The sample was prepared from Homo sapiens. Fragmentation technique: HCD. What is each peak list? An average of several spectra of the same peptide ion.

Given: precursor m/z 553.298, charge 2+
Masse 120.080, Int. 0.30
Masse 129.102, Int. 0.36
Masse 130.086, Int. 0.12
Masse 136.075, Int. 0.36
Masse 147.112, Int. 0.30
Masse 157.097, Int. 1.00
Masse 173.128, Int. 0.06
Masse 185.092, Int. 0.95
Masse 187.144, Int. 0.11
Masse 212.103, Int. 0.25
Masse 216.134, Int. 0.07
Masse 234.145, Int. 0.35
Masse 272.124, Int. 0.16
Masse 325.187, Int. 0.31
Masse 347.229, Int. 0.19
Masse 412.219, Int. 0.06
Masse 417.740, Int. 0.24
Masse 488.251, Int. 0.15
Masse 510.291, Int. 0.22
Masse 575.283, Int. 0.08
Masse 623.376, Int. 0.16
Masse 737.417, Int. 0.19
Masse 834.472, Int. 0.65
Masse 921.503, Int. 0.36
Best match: SPSPNLYLSK
Probability: 0.99
Calculated monoisotopic mass: 1104.5815 Da
Matched intensity: 92%
Source protein: Serpin B12 (SERPINB12, Q96P63)
Species: Homo sapiens
Residues the ladder does not order: S1-P2
What each peak is: 157.097 (a2), 185.092 (b2), 834.472 (y7), 129.102 (y1-H2O), 136.075 (imm(Y)), 921.503 (y8), 234.145 (y2), 325.187 (int. PNL), 147.112 (y1), 212.103 (int. PN), 417.740 (y7 2+), 510.291 (y4), 347.229 (y3), 737.417 (y6), 272.124 (b3), 623.376 (y5), 488.251 (int. PNLY), 130.086 (y1-NH3), 216.134 (y2-H2O), 412.219 (int. SPNL)